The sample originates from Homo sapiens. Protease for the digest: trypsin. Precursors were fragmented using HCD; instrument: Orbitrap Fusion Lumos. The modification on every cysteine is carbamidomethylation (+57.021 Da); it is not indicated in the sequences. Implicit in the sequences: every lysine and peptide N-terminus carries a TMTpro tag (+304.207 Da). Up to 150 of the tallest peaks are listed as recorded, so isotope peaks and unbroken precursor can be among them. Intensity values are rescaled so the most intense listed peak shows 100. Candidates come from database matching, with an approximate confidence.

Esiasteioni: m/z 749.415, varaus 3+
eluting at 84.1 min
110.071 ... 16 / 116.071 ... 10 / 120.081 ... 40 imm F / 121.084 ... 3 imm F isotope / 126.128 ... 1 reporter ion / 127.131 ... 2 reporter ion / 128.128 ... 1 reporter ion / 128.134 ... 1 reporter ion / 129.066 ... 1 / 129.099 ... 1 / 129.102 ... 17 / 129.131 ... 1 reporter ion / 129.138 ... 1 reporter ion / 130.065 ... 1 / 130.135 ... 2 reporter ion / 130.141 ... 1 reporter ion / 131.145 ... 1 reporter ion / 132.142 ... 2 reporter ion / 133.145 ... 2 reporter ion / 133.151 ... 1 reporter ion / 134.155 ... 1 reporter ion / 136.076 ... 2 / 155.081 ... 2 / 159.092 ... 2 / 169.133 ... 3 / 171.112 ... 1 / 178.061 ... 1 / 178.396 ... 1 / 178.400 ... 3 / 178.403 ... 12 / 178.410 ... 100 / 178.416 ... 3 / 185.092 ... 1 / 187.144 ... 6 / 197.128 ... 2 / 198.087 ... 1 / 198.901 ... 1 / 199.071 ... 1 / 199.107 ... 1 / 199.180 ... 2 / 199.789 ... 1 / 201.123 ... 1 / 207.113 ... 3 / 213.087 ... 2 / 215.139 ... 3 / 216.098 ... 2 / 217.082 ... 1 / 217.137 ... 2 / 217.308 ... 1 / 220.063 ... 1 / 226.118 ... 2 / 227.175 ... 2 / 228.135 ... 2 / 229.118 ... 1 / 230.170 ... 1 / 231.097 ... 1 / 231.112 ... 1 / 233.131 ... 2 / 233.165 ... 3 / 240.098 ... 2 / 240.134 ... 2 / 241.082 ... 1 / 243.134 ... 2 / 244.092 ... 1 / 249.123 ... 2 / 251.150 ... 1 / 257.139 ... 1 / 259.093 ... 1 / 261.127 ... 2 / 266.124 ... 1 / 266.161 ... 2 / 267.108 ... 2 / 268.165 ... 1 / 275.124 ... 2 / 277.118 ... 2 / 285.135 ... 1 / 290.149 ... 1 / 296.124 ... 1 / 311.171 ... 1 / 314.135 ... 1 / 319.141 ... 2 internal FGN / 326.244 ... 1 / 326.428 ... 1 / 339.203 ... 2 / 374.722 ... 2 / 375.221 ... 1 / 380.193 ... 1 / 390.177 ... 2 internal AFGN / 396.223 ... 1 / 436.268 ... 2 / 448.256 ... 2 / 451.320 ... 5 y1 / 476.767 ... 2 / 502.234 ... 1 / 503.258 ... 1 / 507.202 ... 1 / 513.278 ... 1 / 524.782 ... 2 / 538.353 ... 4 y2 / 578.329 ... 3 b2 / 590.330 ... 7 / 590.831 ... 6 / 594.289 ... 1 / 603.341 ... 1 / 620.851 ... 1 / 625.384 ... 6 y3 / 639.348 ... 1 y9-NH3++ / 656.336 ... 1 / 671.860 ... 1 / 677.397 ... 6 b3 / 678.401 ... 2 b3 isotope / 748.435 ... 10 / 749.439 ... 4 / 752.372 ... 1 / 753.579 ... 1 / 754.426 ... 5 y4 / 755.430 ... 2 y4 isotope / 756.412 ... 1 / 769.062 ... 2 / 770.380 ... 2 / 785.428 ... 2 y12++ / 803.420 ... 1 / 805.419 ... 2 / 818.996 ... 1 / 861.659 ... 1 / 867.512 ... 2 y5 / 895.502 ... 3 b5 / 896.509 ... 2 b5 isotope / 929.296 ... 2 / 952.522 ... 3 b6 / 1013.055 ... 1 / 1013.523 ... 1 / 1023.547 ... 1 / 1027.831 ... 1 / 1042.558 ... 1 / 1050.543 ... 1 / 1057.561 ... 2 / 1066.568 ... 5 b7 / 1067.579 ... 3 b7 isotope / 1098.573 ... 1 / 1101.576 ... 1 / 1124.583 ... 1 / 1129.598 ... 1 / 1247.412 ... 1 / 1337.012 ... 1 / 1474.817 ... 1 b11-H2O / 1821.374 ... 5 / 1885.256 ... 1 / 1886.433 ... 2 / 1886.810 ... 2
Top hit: CLVAFGNLAELESSK (98%)
Molecular formula: C87[13C]14H166N20[15N]4O30S; Matched intensity: 25%; Backbone bonds with an ion: 10 of 14; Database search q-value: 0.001; Source protein: Rap1 GTPase-GDP dissociation stimulator 1 (RAP1GDS1, P52306); Species: Homo sapiens; Neutral mass: 2245.223 Da; Termini: one end was not made by the enzyme; Residues whose order the peaks leave open: C1-L2, A4-F5, L8-E10